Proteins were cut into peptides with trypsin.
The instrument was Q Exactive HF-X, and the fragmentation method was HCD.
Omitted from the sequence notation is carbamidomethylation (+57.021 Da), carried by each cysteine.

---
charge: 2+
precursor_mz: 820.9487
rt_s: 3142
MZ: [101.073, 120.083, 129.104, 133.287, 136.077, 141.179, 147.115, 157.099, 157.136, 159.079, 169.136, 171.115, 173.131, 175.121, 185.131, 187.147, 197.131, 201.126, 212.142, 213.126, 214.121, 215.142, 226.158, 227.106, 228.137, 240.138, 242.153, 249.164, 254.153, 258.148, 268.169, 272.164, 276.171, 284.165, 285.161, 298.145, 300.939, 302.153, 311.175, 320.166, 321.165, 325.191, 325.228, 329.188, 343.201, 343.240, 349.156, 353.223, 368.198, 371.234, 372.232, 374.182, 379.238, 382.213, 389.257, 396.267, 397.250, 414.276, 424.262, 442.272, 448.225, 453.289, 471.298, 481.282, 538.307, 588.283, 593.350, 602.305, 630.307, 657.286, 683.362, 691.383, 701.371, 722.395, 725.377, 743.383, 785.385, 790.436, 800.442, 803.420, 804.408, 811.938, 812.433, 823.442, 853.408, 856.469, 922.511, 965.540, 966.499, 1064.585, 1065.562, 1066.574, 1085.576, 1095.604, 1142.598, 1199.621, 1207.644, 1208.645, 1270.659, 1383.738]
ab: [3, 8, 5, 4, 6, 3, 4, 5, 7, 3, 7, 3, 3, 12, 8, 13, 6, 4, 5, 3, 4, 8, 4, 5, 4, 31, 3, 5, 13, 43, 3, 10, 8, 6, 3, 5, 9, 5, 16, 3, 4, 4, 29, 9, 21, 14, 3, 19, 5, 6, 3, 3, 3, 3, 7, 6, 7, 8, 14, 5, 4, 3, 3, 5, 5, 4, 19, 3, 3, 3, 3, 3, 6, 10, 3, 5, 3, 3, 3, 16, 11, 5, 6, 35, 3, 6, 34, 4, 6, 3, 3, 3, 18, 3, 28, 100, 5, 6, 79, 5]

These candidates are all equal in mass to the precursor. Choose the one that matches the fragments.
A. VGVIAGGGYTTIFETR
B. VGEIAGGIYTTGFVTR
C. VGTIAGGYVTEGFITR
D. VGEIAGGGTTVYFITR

C

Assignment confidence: confident
Assignments: 120.083 [Imm-F] | 129.104 [a2] | 136.077 [Imm-Y] | 157.099 [b2] | 157.136 [internal IA-28] | 159.079 [internal GT] | 173.131 [internal VT-28] | 175.121 [y1] | 185.131 [internal IA] | 187.147 [internal TI-28] | 197.131 [internal TI-18] | 201.126 [internal VT] | 215.142 [internal TI] | 240.138 [b3-18] | 242.153 [internal IAG] | 254.153 [internal GTI-18] | 258.148 [b3] | 272.164 [internal GTI] | 276.171 [y2] | 320.166 [internal GYV] | 343.201 [internal GTIA] | 343.240 [a4] | 349.156 [internal AGGY] | 353.223 [b4-18] | 371.234 [b4] | 372.232 [y3-17] | 389.257 [y3] | 414.276 [a5] | 424.262 [b5-18] | 442.272 [b5] | 481.282 [b6-18] | 538.307 [b7-18] | 593.350 [y5] | 701.371 [b8-18] | 722.395 [y6] | 800.442 [b9-18] | 811.938 [parent-18^2] | 812.433 [parent-17^2] | 823.442 [y7] | 922.511 [y8] | 1085.576 [y9] | 1142.598 [y10] | 1199.621 [y11] | 1270.659 [y12] | 1383.738 [y13]